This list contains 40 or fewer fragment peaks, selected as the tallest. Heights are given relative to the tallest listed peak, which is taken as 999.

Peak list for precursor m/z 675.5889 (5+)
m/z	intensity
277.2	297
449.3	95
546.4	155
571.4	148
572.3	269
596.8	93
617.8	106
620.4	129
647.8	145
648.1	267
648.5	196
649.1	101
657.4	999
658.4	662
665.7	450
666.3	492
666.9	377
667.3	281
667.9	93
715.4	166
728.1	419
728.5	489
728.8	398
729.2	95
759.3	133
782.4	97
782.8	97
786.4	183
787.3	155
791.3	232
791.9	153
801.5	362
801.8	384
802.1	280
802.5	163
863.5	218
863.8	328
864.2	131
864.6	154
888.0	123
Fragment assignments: 620.4 y7++ | 728.5 y13+++ | 782.8 y14+++ | 801.8 y15+++ | 863.8 y16+++ | 715.4 b6 | 786.4 b7 | 759.3 b13++
First choice: IVEPYIAWGYPNLK[iTRAQ8plex]SVNELIYK[iTRAQ8plex]R
Estimated confidence: 0.80
Runners-up: something unlisted (prob. 0.20)

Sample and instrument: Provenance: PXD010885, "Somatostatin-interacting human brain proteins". Sampled organism(s): Homo sapiens. Affinity capture interactome study identifying human brain proteins that bind somatostatin. Biotinylated SST28, SST14 and a truncated control peptide (SST14Δ7–10) were used as baits on streptavidin beads with frontal lobe extracts from three non-dementia brains; eluates were iTRAQ 8-plex labelled and pooled for relative quantitation. Sample details: material: brain frontal lobe extract; clinical group: non-dementia postmortem; extract: streptavidin affinity capture eluate with biotinylated somatostatin peptide baits; mixed baits: SST28, SST14, SST14Δ7–10 control. Protein digestion was performed with trypsin. Note that the data were acquired on Orbitrap Fusion ETD with CID fragmentation. Fragment tolerance: 0.5 m/z.